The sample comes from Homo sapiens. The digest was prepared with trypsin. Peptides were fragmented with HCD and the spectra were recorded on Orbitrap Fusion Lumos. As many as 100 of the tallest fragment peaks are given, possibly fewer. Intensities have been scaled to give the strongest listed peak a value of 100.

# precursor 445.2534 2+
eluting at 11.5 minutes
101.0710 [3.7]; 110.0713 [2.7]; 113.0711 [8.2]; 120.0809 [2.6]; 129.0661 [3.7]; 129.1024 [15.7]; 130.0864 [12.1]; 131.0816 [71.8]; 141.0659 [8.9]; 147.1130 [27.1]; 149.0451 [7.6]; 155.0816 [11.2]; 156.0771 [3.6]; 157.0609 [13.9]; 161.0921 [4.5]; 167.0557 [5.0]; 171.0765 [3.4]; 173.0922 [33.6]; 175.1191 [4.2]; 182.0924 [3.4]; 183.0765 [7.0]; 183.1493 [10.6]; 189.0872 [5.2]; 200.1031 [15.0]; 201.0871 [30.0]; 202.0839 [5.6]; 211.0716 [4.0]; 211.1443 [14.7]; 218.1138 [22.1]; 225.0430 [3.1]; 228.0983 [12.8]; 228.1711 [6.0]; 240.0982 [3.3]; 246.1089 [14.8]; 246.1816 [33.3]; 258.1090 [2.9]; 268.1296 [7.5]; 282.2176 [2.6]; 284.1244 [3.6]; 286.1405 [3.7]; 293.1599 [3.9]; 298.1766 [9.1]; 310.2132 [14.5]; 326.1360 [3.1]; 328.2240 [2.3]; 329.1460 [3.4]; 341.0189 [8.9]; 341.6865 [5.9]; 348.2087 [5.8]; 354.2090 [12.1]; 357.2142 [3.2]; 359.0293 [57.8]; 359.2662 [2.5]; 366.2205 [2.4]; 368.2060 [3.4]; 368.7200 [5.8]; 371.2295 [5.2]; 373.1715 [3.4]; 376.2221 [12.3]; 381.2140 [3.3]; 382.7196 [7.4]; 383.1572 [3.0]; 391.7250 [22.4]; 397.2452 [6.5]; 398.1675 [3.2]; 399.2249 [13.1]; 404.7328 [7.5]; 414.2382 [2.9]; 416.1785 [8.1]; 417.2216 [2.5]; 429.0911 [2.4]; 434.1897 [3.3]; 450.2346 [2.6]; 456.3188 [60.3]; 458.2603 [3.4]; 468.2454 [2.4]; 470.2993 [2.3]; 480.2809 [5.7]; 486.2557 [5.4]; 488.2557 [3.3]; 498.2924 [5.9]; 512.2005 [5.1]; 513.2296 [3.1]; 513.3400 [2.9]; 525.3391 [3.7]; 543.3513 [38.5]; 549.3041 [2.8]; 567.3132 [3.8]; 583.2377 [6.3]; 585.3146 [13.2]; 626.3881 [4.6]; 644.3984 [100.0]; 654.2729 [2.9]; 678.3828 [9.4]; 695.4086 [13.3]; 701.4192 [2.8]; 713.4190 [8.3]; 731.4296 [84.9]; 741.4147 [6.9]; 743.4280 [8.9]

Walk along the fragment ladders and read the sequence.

The precursor appears at m/z 445.2534 with charge 2+; its neutral mass is 888.492 Da.

Series: y; read from: C-terminus; start: water plus a proton (19.018):
y1 147.1130: +128.0952 = K
y2 246.1816: +99.0686 = V
y3 359.2662: +113.0846 = L/I
y4 456.3188: +97.0526 = P
y5 543.3513: +87.0325 = S
y6 644.3984: +101.0471 = T
y7 731.4296: +87.0312 = S
Taking the last y ion from MH+ leaves 158.07 = T with the terminal +57.02

b series (read from the N-terminus; start 1.007, a proton):
b2 246.1089: +245.1016 = possibly M + N
b4 434.1897: +188.0808 = possibly G + M, or S + T

(+57.02)-TSTSPIVK is the matched peptide, and its calculated mass is 888.492 Da. These steps cannot tell L from I.

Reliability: 85%
Fragment annotation: 129.1024: y1-H2O | 130.0864: y1-NH3 | 131.0816: a1 | 147.1130: y1 | 161.0921: ST-CO internal | 171.0765: ST-H2O internal | 183.1493: PI-CO internal | 189.0872: ST internal | 211.1443: PI internal | 218.1138: a2 | 228.0983: b2-H2O | 228.1711: y2-H2O | 246.1089: b2 | 246.1816: y2 | 268.1296: TSP-H2O internal | 286.1405: TSP internal | 298.1766: SPI internal | 310.2132: PIV internal | 329.1460: b3-H2O | 357.2142: y7-H2O^2+ | 359.2662: y3 | 366.2205: y7^2+ | 373.1715: STSP internal | 397.2452: SPIV internal | 399.2249: TSPI internal | 416.1785: b4-H2O | 434.1897: b4 | 456.3188: y4 | 513.2296: b5-H2O | 525.3391: y5-H2O | 543.3513: y5 | 626.3881: y6-H2O | 644.3984: y6 | 713.4190: y7-H2O | 731.4296: y7